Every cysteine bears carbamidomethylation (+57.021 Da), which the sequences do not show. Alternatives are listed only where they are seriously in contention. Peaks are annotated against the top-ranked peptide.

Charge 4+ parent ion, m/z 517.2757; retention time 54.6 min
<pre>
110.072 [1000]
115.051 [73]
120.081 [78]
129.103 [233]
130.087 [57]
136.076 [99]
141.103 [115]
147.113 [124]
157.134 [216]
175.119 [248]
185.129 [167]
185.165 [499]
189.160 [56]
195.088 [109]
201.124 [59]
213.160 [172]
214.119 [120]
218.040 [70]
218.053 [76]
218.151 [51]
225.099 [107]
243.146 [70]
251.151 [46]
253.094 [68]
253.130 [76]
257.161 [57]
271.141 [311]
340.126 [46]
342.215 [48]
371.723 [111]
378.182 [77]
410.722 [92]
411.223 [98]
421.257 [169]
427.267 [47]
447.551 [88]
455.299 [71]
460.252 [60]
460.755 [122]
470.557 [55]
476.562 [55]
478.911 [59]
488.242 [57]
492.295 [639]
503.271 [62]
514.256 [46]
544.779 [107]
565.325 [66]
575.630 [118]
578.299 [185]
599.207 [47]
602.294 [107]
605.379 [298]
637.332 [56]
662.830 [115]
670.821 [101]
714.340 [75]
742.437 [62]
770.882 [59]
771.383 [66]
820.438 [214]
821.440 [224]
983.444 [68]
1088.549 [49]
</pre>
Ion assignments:
175.119: y1
421.257: y3
492.295: y4
605.379: y5
742.437: y6
371.723: y6(2+)
1088.549: y10
544.779: y10(2+)
602.294: y11(2+)
670.821: y12(2+)
447.551: y12(3+)
714.340: y13(2+)
476.562: y13(3+)
770.882: y14(2+)
514.256: y14(3+)
575.630: y16(3+)
342.215: b2
662.830: b12(2+)
257.161: y2-NH3
157.134: internal-AL-CO
185.129: internal-AL
201.124: internal-LS
225.099: internal-SH
251.151: internal-HL
253.094: internal-HD
340.126: internal-SHD
427.267: internal-K[GG]AL
110.072: immonium H
120.081: immonium F
771.383: y14(2+) iso1
Top candidate: VK[GG]ALLSHDSGSDHLAFVR
Probability correct: 0.99
Mods: a diglycine remnant of ubiquitin on K2
Molecular formula: C90H144N28O28
Calculated monoisotopic mass: 2065.0705 Da
Precursor mass error: +1.6 ppm
Bonds covered: 11 of 17
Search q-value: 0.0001
Neutral mass: 2065.074 Da
Residues the ladder does not order: V1-K2, A3-L4, S9-D12, F16-V17

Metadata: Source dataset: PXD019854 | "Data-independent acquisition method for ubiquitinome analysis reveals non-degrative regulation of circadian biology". Source organism: Homo sapiens. The sample: strain: U2OS; material: cells; treatment: MG132 (proteasome inhibitor); dose: 10 µM; time: 4 h; medium: DMEM with 10% fetal bovine serum; extract: diGly (K-ε-GG) antibody enrichment; fraction: pool P2. Enzyme used for proteolysis: trypsin. The instrument was Q Exactive, and the fragmentation method was HCD.